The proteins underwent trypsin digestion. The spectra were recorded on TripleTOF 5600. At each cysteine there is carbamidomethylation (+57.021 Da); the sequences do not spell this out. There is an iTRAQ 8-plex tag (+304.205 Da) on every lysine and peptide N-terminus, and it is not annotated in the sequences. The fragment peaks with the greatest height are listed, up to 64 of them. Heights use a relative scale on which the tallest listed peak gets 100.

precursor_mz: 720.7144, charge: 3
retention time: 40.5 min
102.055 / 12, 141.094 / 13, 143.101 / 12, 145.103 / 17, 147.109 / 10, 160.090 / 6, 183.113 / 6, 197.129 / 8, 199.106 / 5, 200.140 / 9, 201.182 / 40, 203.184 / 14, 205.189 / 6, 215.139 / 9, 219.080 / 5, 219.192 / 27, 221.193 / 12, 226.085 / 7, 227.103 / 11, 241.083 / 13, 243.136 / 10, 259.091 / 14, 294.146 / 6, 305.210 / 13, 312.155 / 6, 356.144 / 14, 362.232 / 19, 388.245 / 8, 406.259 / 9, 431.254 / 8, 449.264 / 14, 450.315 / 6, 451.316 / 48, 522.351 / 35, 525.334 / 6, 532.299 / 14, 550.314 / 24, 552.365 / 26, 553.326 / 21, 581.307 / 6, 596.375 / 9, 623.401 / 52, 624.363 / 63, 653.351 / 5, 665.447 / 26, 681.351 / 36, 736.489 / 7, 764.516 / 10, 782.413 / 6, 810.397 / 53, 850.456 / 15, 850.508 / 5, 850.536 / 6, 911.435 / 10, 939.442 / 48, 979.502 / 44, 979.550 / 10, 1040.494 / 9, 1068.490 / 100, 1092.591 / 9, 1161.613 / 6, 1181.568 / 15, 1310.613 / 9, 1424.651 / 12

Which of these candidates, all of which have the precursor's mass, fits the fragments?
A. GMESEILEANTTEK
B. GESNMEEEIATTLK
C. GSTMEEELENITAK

(C)
Totals of matched b and y ions: 2 for A, 3 for B and 15 for C.

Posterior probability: 99%
Fragment assignments: 451.316 -> y1; 522.351 -> y2; 623.401 -> y3; 736.489 -> y4; 850.536 -> y5; 362.232 -> b1; 449.264 -> b2; 550.314 -> b3; 681.351 -> b4; 810.397 -> b5; 939.442 -> b6; 1068.490 -> b7; 1181.568 -> b8; 1310.613 -> b9; 1424.651 -> b10; 431.254 -> b2-H2O; 532.299 -> b3-H2O; 197.129 -> internal IT-H2O; 215.139 -> internal IT; 241.083 -> internal EE-H2O; 243.136 -> internal EL; 259.091 -> internal EE; 102.055 -> Imm-E; 305.210 -> intact tag
Probably mixed in: TFAPEEISAM[Oxidation]VLTK (3+, m/z 721.07): 552.365 -> y2; 553.326 -> b2; 624.363 -> b3; 665.447 -> y3; 764.516 -> y4; 850.456 -> b5; 979.502 -> b6; 1092.591 -> b7